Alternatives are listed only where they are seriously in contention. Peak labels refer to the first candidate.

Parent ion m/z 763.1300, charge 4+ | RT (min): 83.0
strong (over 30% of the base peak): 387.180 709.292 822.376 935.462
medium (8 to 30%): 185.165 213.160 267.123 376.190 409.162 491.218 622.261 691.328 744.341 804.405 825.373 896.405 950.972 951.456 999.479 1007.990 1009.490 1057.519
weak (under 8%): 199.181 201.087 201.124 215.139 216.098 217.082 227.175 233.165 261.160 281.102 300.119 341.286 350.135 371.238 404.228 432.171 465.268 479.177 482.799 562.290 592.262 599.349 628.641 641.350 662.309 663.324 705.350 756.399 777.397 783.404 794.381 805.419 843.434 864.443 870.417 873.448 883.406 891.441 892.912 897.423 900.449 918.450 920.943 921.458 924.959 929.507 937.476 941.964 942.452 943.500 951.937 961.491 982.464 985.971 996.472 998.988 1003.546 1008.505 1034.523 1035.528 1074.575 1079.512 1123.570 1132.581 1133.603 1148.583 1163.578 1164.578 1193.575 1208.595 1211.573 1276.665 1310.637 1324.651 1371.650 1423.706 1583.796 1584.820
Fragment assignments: y3 +NSR 376.19; y4 +D 491.22; y5 +M 622.26; y6 +S 709.29; y7 +L 822.38; y8 +I 935.46; y9 +V 1034.52; y10 +N 1148.58; y19^2 1079.51; b2 +VL 213.16; b5 +YDA 562.29; b6 +E 691.33; b7 +I 804.41; b8 +S 891.44; b10 +QI 1132.58; b14 1583.80; b16^2 +TD 900.45; b17^2 +T 950.97; b18^2 +N 1007.99; b19^2 +V 1057.52; y8-NH3 918.45; b8-H2O 873.45; b14-H2O^2 783.40; b17-H2O^2 941.96; b17-NH3^2 942.45; b18-H2O^2 998.99; b18-NH3^2 999.48; a2 185.17; int(IL-CO) 199.18; int(AE) 201.09; int(IS) 201.12; int(SQ) 216.10; int(TD) 217.08; int(IL) 227.18; int(YDA) 350.14; int(TDTN) 432.17; int(YDAE) 479.18; y9 isotope 1035.53
Call: VLYDAEISQIHQSVTDTNVILSMDNSR with an M+1 precursor
Reliability: very likely
Elemental formula: C129H210N36O47S | Calculated monoisotopic mass: 3047.4870 Da | Backbone bonds with an ion: 16 of 26 | Precursor neutral mass: 3048.491 Da (M+1 peak)

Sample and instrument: Species of origin: Homo sapiens. The study asks which proteins released by acute myeloid leukemia blasts, as soluble secretome or in extracellular vesicles such as exosomes, might mediate apoptosis resistance in the bone marrow microenvironment. This part holds Q Exactive runs of AML exosome preparations. Recorded for this sample: material: exosomes (extracellular vesicles) from AML blasts; clinical group: acute myeloid leukemia; method: LC-MS/MS, Q Exactive. enzyme=trypsin. MS2 fragmentation method: HCD.